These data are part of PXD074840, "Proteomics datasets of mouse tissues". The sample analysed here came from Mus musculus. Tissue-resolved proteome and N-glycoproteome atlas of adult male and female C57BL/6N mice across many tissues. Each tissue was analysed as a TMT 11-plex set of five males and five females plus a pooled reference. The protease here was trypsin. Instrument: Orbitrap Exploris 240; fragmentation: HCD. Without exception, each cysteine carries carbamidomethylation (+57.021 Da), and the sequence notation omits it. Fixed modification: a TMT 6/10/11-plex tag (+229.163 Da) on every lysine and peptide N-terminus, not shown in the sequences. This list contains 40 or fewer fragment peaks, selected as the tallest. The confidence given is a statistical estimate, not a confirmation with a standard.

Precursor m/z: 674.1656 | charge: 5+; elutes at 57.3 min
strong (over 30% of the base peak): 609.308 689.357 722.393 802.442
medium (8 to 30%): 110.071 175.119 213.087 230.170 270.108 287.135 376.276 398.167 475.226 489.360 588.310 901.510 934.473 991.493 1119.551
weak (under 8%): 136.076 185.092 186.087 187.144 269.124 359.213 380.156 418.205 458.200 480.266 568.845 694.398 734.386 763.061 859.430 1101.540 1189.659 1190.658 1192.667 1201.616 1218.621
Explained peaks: 110.07 H immonium, 230.17 intact tag, 376.28 y1, 489.36 y2, 1192.67 y8-NH3
Leading candidate: IQEETHHLVEAIREEGGQPFNPHLK - low, 60%
Precursor neutral mass: 3365.792 Da